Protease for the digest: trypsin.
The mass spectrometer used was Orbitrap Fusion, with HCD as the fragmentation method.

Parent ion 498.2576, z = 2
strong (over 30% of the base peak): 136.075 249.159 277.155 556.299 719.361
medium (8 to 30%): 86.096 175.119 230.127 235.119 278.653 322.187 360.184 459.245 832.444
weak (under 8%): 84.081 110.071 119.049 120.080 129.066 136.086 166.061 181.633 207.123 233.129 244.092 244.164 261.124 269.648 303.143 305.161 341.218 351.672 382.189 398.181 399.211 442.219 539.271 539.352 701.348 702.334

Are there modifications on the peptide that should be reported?
Modifications to report: none.

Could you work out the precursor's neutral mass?
By the relation M = (m/z − 1.00728) × 2, M is 994.501 Da.

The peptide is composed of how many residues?
It has 7 residues.

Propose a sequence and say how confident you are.
  YLYPHFR (prob. 99%)

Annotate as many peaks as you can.
Imm-L/I 86.096
Imm-H 110.071
Imm-F 120.080
Imm-Y 136.075
y1+ 175.119
int(PH-CO) 207.123
int(YP-CO) 233.129
int(PH) 235.119
a2+ 249.159
int(YP) 261.124
b2+ 277.155
y4++ 278.653
y2-NH3+ 305.161
y2+ 322.187
y5-NH3++ 351.672
y5++ 360.184
int(PHF) 382.189
int(YPH) 398.181
y3-NH3+ 442.219
y3+ 459.245
y4-NH3+ 539.271
y4+ 556.299
y5-NH3+ 702.334
y5+ 719.361
y6+ 832.444

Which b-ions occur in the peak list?
b2.

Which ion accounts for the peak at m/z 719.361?
At m/z 719.361: y5+, corresponding to the last 5 residues (YPHFR), charge 1+.

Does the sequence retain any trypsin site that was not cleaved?
Missed cleavages: none.